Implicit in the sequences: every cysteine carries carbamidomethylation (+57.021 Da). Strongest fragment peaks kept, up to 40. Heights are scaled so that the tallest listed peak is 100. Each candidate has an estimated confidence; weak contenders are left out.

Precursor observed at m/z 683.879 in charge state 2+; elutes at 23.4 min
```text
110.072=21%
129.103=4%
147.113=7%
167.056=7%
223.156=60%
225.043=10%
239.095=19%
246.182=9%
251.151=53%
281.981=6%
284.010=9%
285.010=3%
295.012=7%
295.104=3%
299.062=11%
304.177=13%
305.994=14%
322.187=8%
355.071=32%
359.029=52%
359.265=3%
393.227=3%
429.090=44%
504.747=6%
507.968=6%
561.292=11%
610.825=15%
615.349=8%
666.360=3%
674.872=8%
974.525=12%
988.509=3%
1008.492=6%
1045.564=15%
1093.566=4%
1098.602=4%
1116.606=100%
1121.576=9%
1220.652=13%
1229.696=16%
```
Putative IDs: {"HIAASAGRDEIVK": 0.99}
Modified residues: none | Chemical formula: C58H99N19O19 | Share of listed intensity explained: 63% | Bonds covered: 7 of 12 | Protein: 26S proteasome non-ATPase regulatory subunit 10 (PSMD10, O75832) | Residues: 78-90 | Protein's organism: Homo sapiens | Measured neutral mass: 1365.743 Da
Fragment ions:
* 110.072 = immonium H
* 129.103 = y1-H2O
* 147.113 = y1
* 223.156 = a2
* 246.182 = y2
* 251.151 = b2
* 304.177 = b3-H2O
* 322.187 = b3
* 359.265 = y3
* 393.227 = b4
* 504.747 = b10(2+)
* 561.292 = b11(2+)
* 610.825 = b12(2+)
* 615.349 = y12(2+)
* 674.872 = p-H2O(2+)
* 974.525 = y9
* 1008.492 = b10
* 1045.564 = y10
* 1098.602 = y11-H2O
* 1116.606 = y11
* 1121.576 = b11
* 1220.652 = b12
* 1229.696 = y12

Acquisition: The sample was obtained from Homo sapiens. Fragmentation was done with HCD.